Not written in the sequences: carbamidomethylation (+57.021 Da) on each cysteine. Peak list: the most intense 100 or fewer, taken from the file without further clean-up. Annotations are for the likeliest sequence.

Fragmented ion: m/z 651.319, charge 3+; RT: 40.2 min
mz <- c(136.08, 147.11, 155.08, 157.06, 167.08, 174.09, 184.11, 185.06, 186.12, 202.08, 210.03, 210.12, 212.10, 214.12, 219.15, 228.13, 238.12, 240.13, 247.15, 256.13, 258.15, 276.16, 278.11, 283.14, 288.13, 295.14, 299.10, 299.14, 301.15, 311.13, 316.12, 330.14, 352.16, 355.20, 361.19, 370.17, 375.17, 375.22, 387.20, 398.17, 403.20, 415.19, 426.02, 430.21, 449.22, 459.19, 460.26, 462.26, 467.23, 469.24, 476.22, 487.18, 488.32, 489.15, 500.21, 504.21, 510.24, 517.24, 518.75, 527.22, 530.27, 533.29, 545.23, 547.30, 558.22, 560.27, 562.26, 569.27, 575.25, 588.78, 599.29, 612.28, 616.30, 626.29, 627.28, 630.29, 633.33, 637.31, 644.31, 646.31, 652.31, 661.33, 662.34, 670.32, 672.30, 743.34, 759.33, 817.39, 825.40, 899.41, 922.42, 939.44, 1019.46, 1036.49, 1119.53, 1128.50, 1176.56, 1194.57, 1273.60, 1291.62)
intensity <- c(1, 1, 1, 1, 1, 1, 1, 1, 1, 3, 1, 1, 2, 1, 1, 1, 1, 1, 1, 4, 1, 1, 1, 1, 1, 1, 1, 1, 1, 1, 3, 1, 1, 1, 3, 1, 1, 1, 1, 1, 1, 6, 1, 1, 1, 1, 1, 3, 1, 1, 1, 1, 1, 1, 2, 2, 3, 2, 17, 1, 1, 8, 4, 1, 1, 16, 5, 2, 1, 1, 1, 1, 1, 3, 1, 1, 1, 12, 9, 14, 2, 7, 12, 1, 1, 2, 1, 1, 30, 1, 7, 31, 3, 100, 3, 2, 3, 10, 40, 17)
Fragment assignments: y9+ 1036.49, y8+ 939.44, y7+ 825.40, y12+ 1291.62, y9++ 518.75, y10-H2O++ 560.27, y12++ 646.31, y12-H2O++ 637.31, y6+ 662.34, y11+ 1194.57, b6-NH3+ 644.31, y5+ 533.29, b6+ 661.33, y8-NH3+ 922.42, b4+ 415.19, b5+ 562.26, b5-NH3+ 545.23, PGT internal 256.13, y9-NH3++ 510.24, NVF internal 361.19, y4+ 462.26, y11-H2O+ 1176.56, y9-NH3+ 1019.46, b2+ 202.08, b3+ 316.12, y10-H2O+ 1119.53, PNYE internal 504.21, PN internal 212.10, y10++ 569.27, y2+ 276.16, GTPN internal 370.17, SNV internal 301.15, a4+ 387.20, PNYEA internal 575.25, y3+ 375.22, y2-H2O+ 258.15, PG internal 155.08, b4-NH3+ 398.17, VF internal 247.15, VF-CO internal 219.15, a6+ 633.33, PGTPNY internal 630.29, PNY internal 375.17, PGTPN internal 467.23, y11-H2O++ 588.78, TPNY internal 476.22, b3-NH3+ 299.10, NV internal 214.12, PGT-H2O internal 238.12, NVFV internal 460.26, NV-CO internal 186.12, a2+ 174.09, y1+ 147.11, PN-CO internal 184.11, b2-NH3+ 185.06, VPGT internal 355.20, NY internal 278.11, SNV-H2O internal 283.14, a3+ 288.13, imm. Y 136.08
What it could be:
1. NSNVFVPGTPNYEASVEK, almost certain
Mods: none
Chemical formula: C86H130N22O30
Calculated monoisotopic mass: 1950.9323 Da
Matched intensity: 83%
Bond coverage: 16 of 17
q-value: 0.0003
Neutral mass: 1950.935 Da

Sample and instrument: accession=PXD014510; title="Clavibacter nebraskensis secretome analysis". In terms of species, the sample is from Clavibacter nebraskensis NCPPB 2581. Conditions of this sample: material: bacterial secretome; strain: DOAB232 (weakly aggressive); medium: tomato xylem sap (non-host). Peptides were produced with trypsin as the protease. The instrument in this experiment was Q Exactive.